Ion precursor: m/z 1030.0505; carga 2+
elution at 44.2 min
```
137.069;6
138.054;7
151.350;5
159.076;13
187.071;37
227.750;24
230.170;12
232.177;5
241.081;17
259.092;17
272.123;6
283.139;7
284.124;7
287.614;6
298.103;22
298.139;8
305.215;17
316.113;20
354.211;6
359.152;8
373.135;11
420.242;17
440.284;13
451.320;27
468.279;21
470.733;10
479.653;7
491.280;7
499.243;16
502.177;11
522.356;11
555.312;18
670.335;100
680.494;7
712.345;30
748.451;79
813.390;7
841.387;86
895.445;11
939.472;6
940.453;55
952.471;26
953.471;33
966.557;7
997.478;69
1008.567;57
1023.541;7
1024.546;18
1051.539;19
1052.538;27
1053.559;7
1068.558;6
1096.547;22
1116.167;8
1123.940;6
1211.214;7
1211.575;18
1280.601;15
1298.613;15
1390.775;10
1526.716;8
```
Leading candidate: (tmtpro)-YSDPQGVPYPEAK(tmtpro)
P(correct): 0.99
Modifications: a TMTpro tag on the N-terminus and a TMTpro tag on K13 | Chemical formula: C82[13C]14H145N17[15N]4O28 | Calculated mass: 2058.0919 Da | Share of listed intensity explained: 35% | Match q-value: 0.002 | Organism: Homo sapiens | Termini: one end was not made by the enzyme
Ions assigned:
  451.320 y1
  522.356 y2
  748.451 y4
  1008.567 y6
  468.279 b1
  555.312 b2
  670.335 b3
  895.445 b5
  952.471 b6
  1051.539 b7
  440.284 a1
  1023.541 a7
  283.139 int. PQG
  298.139 int. PEA
  305.215 cleaved tag

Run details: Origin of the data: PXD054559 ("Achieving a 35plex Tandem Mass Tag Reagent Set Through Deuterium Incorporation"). Species sampled: Homo sapiens. Recorded for this sample: material: cells. Proteins were subjected to digestion with trypsin. Fragmented using HCD.